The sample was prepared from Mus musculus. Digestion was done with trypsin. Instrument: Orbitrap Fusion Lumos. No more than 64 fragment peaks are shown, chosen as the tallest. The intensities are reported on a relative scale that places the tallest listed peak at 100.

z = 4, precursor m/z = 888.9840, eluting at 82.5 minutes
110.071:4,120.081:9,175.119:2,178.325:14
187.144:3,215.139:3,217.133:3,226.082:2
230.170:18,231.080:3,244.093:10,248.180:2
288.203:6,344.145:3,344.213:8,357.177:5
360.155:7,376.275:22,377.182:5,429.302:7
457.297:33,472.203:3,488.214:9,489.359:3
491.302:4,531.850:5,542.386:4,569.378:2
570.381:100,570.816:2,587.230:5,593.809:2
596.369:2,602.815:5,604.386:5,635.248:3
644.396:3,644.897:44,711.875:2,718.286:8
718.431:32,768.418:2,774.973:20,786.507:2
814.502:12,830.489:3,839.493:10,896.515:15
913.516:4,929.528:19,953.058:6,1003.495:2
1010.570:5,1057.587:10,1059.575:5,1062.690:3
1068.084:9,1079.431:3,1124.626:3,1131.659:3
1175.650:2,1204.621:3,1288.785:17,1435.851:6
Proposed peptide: [TMT6plex]-NIIPFDQM[Oxidation]TIDDLNEIFPETK[TMT6plex]LDK[TMT6plex] (confident, 99%)
Error: +0.8 ppm | Cleavages seen: 21 of 23 | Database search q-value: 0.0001 | Source protein: ATP synthase peripheral stalk subunit d, mitochondrial (Atp5pd, Q9DCX2) | Location: 124-147 | Organism: Mus musculus | Observed mass: 3551.907 Da | Residues the ladder does not order: P4-F5, T20-K21
Ions assigned: 120.081 is F immonium, 187.144 is int. TI-CO, 215.139 is int. TI, 230.170 is whole tag, 244.093 is int. DQ, 344.145 is int. IDD, 344.213 is b1+, 357.177 is int. LNE, 360.155 is int. PFD, 376.275 is y1+, 429.302 is a2+, 457.297 is b2+, 472.203 is int. DLNE, 488.214 is int. PFDQ, 491.302 is y2+, 531.850 is y5++, 542.386 is a3+, 570.381 is b3+, 596.369 is y6++, 604.386 is y3+, 635.248 is int. PFDQM[Oxidation], 644.897 is y7++, 718.431 is y8++, 774.973 is y9++, 786.507 is a5+, 814.502 is b5+, 830.489 is y10-H2O++, 839.493 is y10++, 896.515 is y11++, 913.516 is int. PETK[TMT6plex]LD, 929.528 is b6+, 953.058 is y12++, 1010.570 is y13++, 1057.587 is b7+, 1059.575 is y14-NH3++, 1062.690 is y5+, 1068.084 is y14++, 1124.626 is y15++, 1204.621 is b8+, 1288.785 is y7+, 1435.851 is y8+